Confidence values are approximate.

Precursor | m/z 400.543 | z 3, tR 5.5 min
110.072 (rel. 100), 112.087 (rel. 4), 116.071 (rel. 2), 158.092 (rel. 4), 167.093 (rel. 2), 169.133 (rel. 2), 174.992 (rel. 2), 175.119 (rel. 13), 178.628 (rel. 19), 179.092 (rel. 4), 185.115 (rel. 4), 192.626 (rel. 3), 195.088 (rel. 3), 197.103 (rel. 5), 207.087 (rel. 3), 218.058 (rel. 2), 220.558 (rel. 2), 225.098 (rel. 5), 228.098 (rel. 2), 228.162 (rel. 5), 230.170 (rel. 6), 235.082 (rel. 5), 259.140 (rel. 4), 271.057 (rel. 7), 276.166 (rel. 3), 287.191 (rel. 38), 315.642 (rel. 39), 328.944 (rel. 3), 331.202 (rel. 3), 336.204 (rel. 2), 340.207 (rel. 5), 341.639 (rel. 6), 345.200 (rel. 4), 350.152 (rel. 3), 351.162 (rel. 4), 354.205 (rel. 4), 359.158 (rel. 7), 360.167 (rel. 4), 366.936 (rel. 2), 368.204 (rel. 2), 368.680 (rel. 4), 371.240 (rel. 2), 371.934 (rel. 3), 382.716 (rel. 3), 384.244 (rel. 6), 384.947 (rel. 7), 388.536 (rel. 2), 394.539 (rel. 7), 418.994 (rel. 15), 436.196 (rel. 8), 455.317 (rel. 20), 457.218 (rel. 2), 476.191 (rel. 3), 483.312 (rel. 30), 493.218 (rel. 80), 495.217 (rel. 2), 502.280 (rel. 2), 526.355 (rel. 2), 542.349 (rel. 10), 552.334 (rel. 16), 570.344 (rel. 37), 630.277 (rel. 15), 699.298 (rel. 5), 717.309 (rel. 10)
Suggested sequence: (tmt)-GPVSHGC(cam)TR
Probability: 0.99
Next best: none close
Molecular formula: C46[13C]4H83N16[15N]O15S
Explained intensity: 79%
Cleavages seen: 8 of 8
Neutral mass: 1198.607 Da
Order not shown by the fragments: none
Fragment assignments: Imm-H at 110.072, y4 at 493.218, y5 2+ at 315.642, b1 at 287.191, b4 at 570.344, b3 at 483.312, a3 at 455.317, b4-H2O at 552.334, y5 at 630.277, y1 at 175.119, a4 at 542.349, y6 at 717.309, y3 at 436.196, parent-H2O 3+ at 394.539, y6 2+ at 359.158, intact tag at 230.170, b2 at 384.244, int(SH) at 225.098, int(SH-CO) at 197.103, y6-H2O at 699.298, y2-NH3 at 259.140, y1-NH3 at 158.092, b5 2+ at 354.205, b5-H2O 2+ at 345.200, Imm-R-NH3 at 112.087, y2 at 276.166, y6-H2O 2+ at 350.152, b6 2+ at 382.716, y4-NH3 at 476.191, int(HG) at 195.088, int(SH-H2O) at 207.087, y8 2+ at 457.218, int(GC(cam)) at 218.058, int(HG-CO) at 167.093

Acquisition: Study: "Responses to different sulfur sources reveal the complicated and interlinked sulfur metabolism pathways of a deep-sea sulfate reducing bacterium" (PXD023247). Sampled organism(s): Oceanidesulfovibrio marinus. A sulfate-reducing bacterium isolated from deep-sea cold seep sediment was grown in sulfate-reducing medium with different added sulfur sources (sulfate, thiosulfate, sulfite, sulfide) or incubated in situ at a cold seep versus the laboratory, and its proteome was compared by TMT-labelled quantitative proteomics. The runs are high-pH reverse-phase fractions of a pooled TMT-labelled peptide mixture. Sample conditions: run type: fraction series; strain: CS1; material: cells. Protein digestion was performed with trypsin. Fragment spectra were generated by HCD and measured on Q Exactive Plus.